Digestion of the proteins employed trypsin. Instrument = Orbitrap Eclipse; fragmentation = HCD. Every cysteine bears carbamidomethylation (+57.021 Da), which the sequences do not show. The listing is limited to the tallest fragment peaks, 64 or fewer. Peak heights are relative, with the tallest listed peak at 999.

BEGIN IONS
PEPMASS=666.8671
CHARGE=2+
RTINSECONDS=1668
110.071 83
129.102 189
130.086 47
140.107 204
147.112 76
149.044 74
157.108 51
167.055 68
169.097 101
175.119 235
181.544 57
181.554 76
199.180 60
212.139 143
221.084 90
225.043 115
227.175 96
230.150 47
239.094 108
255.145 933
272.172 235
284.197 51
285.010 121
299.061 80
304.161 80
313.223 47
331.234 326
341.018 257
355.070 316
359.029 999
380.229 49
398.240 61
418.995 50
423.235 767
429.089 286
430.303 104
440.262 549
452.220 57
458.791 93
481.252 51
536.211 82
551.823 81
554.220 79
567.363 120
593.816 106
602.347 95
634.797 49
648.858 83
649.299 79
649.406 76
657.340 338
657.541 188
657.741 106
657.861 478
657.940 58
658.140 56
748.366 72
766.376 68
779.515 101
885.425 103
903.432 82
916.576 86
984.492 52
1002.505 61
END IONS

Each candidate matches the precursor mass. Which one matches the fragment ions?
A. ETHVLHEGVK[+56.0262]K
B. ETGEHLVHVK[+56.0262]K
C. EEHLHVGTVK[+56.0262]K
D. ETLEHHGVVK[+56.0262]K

Answer: B
Compare the matched b and y ions: 9 for A, 15 for B, 8 for C and 9 for D.

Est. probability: 0.90
Fragment ions:
110.071	imm(H)
129.102	y1-H2O
130.086	y1-NH3
147.112	y1
313.223	y2-H2O
331.234	y2
430.303	y3
452.220	b8++
458.791	y7++
536.211	b5-H2O
551.823	y9++
554.220	b5
567.363	y4
593.816	b10++
602.347	y10++
649.299	b6-H2O
649.406	y5-NH3
657.861	precursor-H2O++
748.366	b7-H2O
766.376	b7
779.515	y6
885.425	b8-H2O
903.432	b8
916.576	y7
984.492	b9-H2O
1002.505	b9